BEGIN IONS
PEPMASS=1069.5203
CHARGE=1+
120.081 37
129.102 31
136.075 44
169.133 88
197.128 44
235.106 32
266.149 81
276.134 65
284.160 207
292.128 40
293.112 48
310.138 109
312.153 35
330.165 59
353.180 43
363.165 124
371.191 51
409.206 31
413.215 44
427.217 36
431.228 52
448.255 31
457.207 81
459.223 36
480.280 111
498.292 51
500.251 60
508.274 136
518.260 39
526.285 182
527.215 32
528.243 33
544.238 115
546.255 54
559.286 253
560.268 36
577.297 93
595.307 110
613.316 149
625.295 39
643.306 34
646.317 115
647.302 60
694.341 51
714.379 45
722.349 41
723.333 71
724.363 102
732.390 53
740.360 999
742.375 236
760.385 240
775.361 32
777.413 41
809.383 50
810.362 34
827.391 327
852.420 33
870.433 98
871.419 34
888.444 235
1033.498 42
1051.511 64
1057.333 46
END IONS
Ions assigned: 310.138 y2, 457.207 y3, 544.238 y4, 643.306 y5, 740.360 y6, 827.391 y7, 330.165 b3, 427.217 b4, 526.285 b5, 613.316 b6, 760.385 b7, 888.444 b8, 292.128 y2-18, 527.215 y4-17, 625.295 y5-18, 722.349 y6-18, 723.333 y6-17, 809.383 y7-18, 810.362 y7-17, 409.206 b4-18, 508.274 b5-18, 595.307 b6-18, 742.375 b7-18, 870.433 b8-18, 871.419 b8-17, 498.292 a5, 732.390 a7, 1051.511 p-18, 169.133 internal-PV-28, 197.128 internal-PV, 235.106 internal-SF, 266.149 internal-SPV-18, 276.134 internal-FQ, 284.160 internal-SPV, 363.165 internal-SFQ, 371.191 internal-SPVS, 431.228 internal-PVSF, 559.286 internal-PVSFQ, 120.081 imm F, 136.075 imm Y
Match: ELSPVSFQY (prob. 0.99)
Chemical formula: C50H72N10O16
Mass error: +0.2 ppm
Matched intensity: 79%
Protein match: RWD domain-containing protein 4 (RWDD4, Q6NW29)
Residues: 26-34
Order not fixed by the main ion series: E1-L2

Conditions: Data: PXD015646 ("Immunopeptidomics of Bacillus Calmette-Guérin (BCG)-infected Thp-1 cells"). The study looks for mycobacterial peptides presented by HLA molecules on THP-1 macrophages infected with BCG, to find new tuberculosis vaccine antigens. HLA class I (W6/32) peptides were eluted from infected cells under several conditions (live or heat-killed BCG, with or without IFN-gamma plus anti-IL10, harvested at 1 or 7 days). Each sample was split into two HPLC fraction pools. Conditions of this sample: organism: Homo sapiens infected with Mycobacterium bovis BCG; strain: THP-1; material: macrophage-like cells (PMA-differentiated); treatment: infection with BCG-GFP; extract: HLA class I-bound peptides (W6/32 immunoprecipitation); fraction: pooled even HPLC fractions. No protease digestion was performed before the peptides were measured. Instrument = Orbitrap Fusion Lumos.